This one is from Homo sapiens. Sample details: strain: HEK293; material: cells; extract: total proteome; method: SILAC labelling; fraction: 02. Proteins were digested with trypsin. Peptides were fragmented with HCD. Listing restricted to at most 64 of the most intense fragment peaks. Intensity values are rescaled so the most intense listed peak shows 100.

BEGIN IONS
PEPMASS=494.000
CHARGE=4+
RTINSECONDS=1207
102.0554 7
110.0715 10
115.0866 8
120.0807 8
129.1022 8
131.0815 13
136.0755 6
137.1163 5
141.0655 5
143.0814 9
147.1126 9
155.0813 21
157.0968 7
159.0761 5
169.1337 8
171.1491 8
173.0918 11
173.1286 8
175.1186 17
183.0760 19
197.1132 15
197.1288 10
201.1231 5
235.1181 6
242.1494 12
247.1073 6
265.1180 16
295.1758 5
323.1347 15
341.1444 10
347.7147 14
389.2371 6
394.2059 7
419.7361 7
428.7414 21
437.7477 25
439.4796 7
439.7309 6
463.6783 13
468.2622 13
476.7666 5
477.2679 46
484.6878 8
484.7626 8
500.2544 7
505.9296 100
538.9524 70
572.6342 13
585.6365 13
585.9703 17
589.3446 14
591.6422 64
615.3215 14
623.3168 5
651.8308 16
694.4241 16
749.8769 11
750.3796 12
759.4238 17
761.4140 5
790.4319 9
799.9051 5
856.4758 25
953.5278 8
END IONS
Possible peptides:
- EAGTVGRGGGQEERPFVAR [90%]
Theoretical neutral mass: 1971.9875 Da
Share of listed intensity explained: 56%
Bond coverage: 10 of 18
Protein: Ketosamine-3-kinase (FN3KRP, Q9HA64)
Residues: 124-142
Fragment matches:
102.0554 → a1
120.0807 → imm. F
129.1022 → VG-CO internal
131.0815 → GT-CO internal
141.0655 → GT-H2O internal
157.0968 → VG internal
159.0761 → GT internal
173.0918 → a2
173.1286 → TV-CO internal
175.1186 → y1
183.0760 → b2-H2O
201.1231 → TV internal
295.1758 → y5++
341.1444 → b4-H2O
428.7414 → y7-H2O++
437.7477 → y7++
505.9296 → y14+++
538.9524 → y15+++
572.6342 → y16+++
589.3446 → y5
591.6422 → y17+++
615.3215 → y18+++
623.3168 → y11++
651.8308 → y12++
749.8769 → y14-NH3++
750.3796 → y14-NH3++ isotope
856.4758 → y7-H2O